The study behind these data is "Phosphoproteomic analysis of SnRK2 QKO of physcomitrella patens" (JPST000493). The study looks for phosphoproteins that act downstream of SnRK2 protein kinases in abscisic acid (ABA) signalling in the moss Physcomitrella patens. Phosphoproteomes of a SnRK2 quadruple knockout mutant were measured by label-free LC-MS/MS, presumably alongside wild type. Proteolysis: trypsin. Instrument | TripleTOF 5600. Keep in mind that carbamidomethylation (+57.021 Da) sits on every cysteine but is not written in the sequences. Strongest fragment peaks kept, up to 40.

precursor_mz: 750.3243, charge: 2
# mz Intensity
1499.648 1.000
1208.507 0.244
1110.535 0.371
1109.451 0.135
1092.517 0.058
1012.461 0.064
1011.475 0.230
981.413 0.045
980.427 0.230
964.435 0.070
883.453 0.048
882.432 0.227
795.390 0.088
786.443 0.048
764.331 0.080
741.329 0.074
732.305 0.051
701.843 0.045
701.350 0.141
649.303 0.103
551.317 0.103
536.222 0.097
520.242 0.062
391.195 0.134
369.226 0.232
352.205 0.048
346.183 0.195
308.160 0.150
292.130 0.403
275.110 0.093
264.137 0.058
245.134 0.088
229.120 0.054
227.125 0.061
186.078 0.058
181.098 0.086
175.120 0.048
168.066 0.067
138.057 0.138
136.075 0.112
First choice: YQVESEDIS(ph)PPR, 99%
PTMs: phosphorylation on S9 | Error: -0.0 ppm | Explained intensity: 73% | Bonds covered: 8 of 11 | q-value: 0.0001 | Measured neutral mass: 1498.634 Da | Order taken from the database: Y1-Q2, S5-E6
Fragment assignments: 136.075 [Y immonium], 175.120 [y1], 229.120 [internal-VE], 264.137 [a2], 292.130 [b2], 352.205 [y3-NH3], 369.226 [y3], 391.195 [b3], 520.242 [b4], 536.222 [y4], 649.303 [y5], 741.329 [prec-H2O(2+)], 764.331 [y6], 795.390 [y7-H3PO4], 882.432 [y8-H3PO4], 964.435 [b8], 980.427 [y8], 1011.475 [y9-H3PO4], 1109.451 [y9], 1110.535 [y10-H3PO4], 1208.507 [y10], 1499.648 [prec]